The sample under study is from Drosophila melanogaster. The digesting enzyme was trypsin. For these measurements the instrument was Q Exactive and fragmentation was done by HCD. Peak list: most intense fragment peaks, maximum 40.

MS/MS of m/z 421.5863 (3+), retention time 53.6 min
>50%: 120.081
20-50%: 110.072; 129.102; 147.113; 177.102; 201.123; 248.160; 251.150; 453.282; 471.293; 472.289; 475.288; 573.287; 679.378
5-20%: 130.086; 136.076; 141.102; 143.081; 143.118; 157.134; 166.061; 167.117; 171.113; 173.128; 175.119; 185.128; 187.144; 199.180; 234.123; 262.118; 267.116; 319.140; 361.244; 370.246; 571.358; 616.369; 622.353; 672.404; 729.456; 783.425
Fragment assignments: b2-H2O(2+) 120.081, y1-H2O 129.102, y1-NH3 130.086, y1 147.113, y2 248.160, internal GFN 319.140, y3 361.244, b3 370.246, b4-H2O 453.282, b4 471.293, y4 475.288, y5 622.353, y6 679.378
Top hit: KQLTLGFNLTK
Confidence in the match: secure
Runners-up: -
Molecular formula: C58H99N15O16; Mass error: -1.9 ppm; Explained intensity: 47%; Bond coverage: 8 of 10; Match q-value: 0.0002; Protein: RE22315p (anon-21Ca, Q8SXU0); Protein positions: 135-145; Measured neutral mass: 1261.737 Da